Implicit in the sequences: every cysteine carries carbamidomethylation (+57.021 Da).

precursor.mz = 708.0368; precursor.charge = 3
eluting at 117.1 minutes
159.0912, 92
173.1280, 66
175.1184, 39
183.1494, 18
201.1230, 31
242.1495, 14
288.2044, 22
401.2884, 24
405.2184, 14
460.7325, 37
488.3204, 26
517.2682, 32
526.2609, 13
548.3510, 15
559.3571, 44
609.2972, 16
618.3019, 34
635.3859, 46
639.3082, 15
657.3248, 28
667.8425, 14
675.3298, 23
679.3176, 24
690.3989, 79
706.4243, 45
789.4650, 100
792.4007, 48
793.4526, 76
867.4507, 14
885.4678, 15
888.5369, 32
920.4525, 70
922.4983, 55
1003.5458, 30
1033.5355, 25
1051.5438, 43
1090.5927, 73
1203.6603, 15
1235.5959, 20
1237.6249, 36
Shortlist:
1. TVSQTSAPIWEESASFLIR - strong, 90%
Formula: C95H148N24O31; Theoretical neutral mass: 2121.0742 Da; Precursor mass error: +6.7 ppm; Matched intensity: 50%; Cleavages seen: 13 of 18; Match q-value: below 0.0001; Taxon: Cricetulus griseus; Observed mass: 2121.089 Da; Order not shown by the fragments: T1-V2, S3-T5, S6-A7, P8-I9
Fragment ions: 159.0912 W immonium, 173.1280 a2, 175.1184 y1, 201.1230 b2, 288.2044 y2, 401.2884 y3, 517.2682 b5, 548.3510 y4, 635.3859 y5, 657.3248 b7-H2O, 675.3298 b7, 706.4243 y6, 793.4526 y7, 867.4507 b9-H2O, 885.4678 b9, 922.4983 y8, 1033.5355 y9-H2O, 1051.5438 y9, 1237.6249 y10
Apparently also in the isolation window: VQHQDALQISDVVMASLLR (3+), giving 488.3204 y4, 559.3571 y5, 679.3176 b6, 690.3989 y6, 789.4650 y7, 792.4007 b7, 888.5369 y8, 920.4525 b8, 1090.5927 y10, 1235.5959 b11

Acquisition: Origin (species): Cricetulus griseus. Recorded for this sample: strain: CHO-K1 (monoclonal antibody producing); material: cells; medium: SFM-II; treatment: 37 °C (no shift). Digested with trypsin. MS/MS on Orbitrap Eclipse, fragmentation by HCD.